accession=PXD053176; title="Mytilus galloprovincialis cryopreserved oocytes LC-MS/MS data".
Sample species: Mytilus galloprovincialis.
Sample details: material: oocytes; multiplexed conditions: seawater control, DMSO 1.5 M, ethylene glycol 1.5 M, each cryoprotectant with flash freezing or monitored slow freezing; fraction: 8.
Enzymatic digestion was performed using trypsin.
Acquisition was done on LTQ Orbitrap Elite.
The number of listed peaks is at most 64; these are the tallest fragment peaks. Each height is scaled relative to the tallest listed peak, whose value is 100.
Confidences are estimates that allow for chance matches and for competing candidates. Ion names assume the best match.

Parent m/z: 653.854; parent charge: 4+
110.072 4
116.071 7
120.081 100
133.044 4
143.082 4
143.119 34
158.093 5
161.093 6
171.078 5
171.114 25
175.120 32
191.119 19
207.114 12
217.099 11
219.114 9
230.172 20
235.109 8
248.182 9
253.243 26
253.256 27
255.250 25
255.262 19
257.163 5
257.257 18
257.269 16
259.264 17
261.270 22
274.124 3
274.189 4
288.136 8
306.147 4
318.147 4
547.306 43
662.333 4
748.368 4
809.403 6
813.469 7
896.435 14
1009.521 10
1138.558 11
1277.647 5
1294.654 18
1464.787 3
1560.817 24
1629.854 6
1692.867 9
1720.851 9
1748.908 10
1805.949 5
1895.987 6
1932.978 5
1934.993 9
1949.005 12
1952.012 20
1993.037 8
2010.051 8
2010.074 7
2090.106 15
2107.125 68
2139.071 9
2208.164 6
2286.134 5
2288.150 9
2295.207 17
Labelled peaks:
175.120: y1
274.189: y2
547.306: y4
662.333: y5
809.403: y6
896.435: y7
1009.521: y8
1138.558: y9
1294.654: y10
2010.074: y15
2107.125: y16
2208.164: y17
2295.207: y18
171.114: b2
158.093: y1-NH3
257.163: y2-NH3
1277.647: y10-NH3
1993.037: y15-NH3
2090.106: y16-NH3
143.119: a2
191.119: int AF-CO
207.114: int FS-CO
217.099: int FS-H2O
219.114: int AF
235.109: int FS
274.124: int C[Carbamidomethyl]L
288.136: int AFS-H2O
306.147: int AFS
813.469: int PGSK[TMT6plex]VD
120.081: imm(F)
133.044: imm(C(cam))
230.172: cleaved tag
Candidates, best first:
- VAFSTPGSK[TMT6plex]VDRELSFDC[Carbamidomethyl]LVR [99%]
PTMs: a TMT 6/10/11-plex tag on K9 and carbamidomethylation on C18
Molecular formula: C112[13C]4H187N30[15N]O35S
Explained intensity: 60%
Bond coverage: 14 of 20